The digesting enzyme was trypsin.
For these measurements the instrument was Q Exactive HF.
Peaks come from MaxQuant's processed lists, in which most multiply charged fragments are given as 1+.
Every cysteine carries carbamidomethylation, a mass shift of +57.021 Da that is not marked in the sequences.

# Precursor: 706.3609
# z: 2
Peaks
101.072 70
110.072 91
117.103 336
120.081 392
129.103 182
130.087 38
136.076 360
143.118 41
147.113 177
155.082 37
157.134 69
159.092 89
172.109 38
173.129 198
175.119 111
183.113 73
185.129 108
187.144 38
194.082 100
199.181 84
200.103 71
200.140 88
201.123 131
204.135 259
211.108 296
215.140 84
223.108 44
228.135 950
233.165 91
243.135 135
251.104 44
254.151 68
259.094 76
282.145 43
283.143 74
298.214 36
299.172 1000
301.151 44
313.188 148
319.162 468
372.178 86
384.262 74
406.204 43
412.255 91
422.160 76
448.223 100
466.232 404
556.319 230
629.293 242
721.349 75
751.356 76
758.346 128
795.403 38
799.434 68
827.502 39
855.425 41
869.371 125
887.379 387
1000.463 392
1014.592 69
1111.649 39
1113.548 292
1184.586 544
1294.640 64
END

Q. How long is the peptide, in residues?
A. 12 amino acid residues.

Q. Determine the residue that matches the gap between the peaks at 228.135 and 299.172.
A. The interval measures 71.037 and matches alanine (A), residue mass 71.037.

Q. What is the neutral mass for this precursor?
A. The calculation (m/z − 1.00728) × 2 returns 1410.707 Da.

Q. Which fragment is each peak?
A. 101.072 (immonium Q) | 120.081 (immonium F) | 129.103 (y1-H2O) | 130.087 (y1-NH3) | 136.076 (immonium Y) | 147.113 (y1) | 157.134 (internal AL-CO) | 172.109 (internal QA-CO) | 185.129 (internal AL) | 200.103 (internal QA) | 200.140 (a2) | 204.135 (y2) | 211.108 (b2-NH3) | 215.140 (internal IE-CO) | 228.135 (b2) | 243.135 (internal IE) | 259.094 (internal EE) | 282.145 (b3-NH3) | 298.214 (internal ALI) | 299.172 (b3) | 301.151 (y3-H2O) | 313.188 (internal QAL) | 319.162 (y3) | 372.178 (internal IEE) | 384.262 (a4) | 412.255 (b4) | 422.160 (internal EEY) | 448.223 (y4-H2O) | 466.232 (y4) | 629.293 (y5) | 869.371 (y7-H2O) | 887.379 (y7) | 1000.463 (y8) | 1113.548 (y9) | 1184.586 (y10) | 1294.640 (y11-H2O)

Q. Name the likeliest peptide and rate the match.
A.
1) VQALIEEYFN[Deamidated]GK (confidence 0.99)

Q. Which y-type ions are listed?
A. y1, y2, y3, y4, y5, y7, y8, y9 and y10.

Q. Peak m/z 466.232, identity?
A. The annotation at m/z 466.232 is y4, which stands for the last 4 residues (FNGK), charge 1+.

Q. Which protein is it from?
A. Endoplasmic reticulum chaperone BiP (SMACR_06157, A0A8S8ZYZ2), residues 381 to 392.